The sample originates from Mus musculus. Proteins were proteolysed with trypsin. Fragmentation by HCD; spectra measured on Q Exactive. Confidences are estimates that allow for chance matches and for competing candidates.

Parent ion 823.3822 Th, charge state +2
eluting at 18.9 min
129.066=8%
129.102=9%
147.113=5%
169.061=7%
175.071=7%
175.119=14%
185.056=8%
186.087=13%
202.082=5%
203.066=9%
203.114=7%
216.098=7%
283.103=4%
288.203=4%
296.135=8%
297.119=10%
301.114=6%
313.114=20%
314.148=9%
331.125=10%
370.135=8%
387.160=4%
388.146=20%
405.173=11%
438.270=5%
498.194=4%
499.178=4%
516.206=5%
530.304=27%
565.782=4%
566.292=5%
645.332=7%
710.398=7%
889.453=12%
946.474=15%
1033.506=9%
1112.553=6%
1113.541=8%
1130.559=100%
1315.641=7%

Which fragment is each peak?
y1 (175.119) | y2 (288.203) | y4 (530.304) | y5 (645.332) | y7 (889.453) | y8 (946.474) | y9 (1033.506) | y10 (1130.559) | y10 2+ (565.782) | y12 (1315.641) | b2 (203.066) | b3 (331.125) | b4 (388.146) | b5 (516.206) | y10-H2O (1112.553) | y10-NH3 (1113.541) | b2-H2O (185.056) | b3-H2O (313.114) | b4-H2O (370.135) | b5-H2O (498.194) | b5-NH3 (499.178) | a2 (175.071) | internal-QG (186.087) | internal-SQ (216.098) | internal-QGQ (314.148)

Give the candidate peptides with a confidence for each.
{"DSQGQPSGPFDNQIR": "99%"}

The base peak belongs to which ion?
Ion: y10. m/z: 1130.559. Corresponds to the last 10 residues (PSGPFDNQIR), charge 1+.